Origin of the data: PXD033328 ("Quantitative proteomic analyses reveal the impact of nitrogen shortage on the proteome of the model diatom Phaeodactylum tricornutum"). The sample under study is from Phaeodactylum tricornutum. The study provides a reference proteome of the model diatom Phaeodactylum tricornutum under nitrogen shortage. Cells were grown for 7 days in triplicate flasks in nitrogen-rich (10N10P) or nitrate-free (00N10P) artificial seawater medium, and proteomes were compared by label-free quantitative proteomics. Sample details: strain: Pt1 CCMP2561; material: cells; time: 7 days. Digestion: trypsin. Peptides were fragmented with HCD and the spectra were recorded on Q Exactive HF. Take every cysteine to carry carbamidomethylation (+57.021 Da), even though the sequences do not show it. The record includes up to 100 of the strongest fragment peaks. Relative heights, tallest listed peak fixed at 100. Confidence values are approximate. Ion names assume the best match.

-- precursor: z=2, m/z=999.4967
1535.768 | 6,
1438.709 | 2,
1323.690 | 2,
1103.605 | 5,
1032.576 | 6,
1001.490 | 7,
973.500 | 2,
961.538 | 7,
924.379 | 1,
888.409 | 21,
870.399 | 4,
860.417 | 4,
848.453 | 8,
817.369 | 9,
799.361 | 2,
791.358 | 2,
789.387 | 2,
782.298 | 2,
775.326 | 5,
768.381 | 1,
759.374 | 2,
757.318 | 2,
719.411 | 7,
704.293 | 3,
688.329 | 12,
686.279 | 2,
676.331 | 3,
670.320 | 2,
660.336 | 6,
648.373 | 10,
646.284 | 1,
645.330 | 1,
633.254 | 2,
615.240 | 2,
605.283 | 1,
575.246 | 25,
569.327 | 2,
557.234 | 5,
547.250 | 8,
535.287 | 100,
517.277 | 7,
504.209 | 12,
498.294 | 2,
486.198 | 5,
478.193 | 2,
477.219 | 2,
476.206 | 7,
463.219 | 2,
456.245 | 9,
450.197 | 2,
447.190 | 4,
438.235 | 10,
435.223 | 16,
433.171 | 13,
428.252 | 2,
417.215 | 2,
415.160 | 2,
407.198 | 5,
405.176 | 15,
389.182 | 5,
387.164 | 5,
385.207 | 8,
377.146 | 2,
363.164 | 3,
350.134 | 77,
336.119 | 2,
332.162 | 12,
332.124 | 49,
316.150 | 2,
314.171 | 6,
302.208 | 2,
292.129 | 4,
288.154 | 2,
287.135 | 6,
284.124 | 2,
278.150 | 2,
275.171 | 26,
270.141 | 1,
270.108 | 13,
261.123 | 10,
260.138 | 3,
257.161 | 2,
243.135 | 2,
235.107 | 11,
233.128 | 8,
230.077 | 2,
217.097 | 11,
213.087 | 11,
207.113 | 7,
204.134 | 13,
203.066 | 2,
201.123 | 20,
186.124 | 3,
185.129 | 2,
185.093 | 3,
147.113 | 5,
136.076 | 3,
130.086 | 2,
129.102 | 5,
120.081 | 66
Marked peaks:
  535.287 y5+
  350.134 b3+
  120.081 imm. F
  332.124 b3-H2O+
  275.171 y3+
  575.246 internal-PN[Deamidated]GYAA
  435.223 a4+
  270.108 internal-PN[Deamidated]G
  433.171 internal-PN[Deamidated]GY
  204.134 y2+
  332.162 internal-PYA
  504.209 internal-PN[Deamidated]GYA
  235.107 b2+
  217.097 b2-H2O+
  213.087 internal-PN[Deamidated]
  261.123 internal-PY
  438.235 y4+
  648.373 y6+
  233.128 internal-PY-CO
  848.453 y8+
  385.207 internal-AAIE
  719.411 y7+
  207.113 a2+
  961.538 y9+
  1535.768 y15+
  314.171 internal-AIE
  1032.576 y10+
  129.102 y1-H2O+
  389.182 internal-PYAG
  147.113 y1+
  1103.605 y11+
  292.129 internal-GYA
  136.076 imm. Y
  185.093 internal-PN[Deamidated]-CO
  363.164 internal-GYAA
  186.124 y2-H2O+
  203.066 internal-SD
  463.219 b4+
  185.129 internal-AI
  130.086 y1-NH3+
  336.119 internal-N[Deamidated]GY
  1323.690 y13+
  243.135 internal-IE
  257.161 y3-H2O+
  1438.709 y14+
  316.150 internal-SDI
  768.381 y15++
Best hit: FSDIPN[Deamidated]GYAAIEAIPYAGK
How sure: 99%
Modified residues: deamidation on N6
Elemental formula: C93H136N20O29
Calculated monoisotopic mass: 1996.9782 Da
Precursor error: +0.3 ppm
Explained intensity: 73%
Protein's organism: Phaeodactylum tricornutum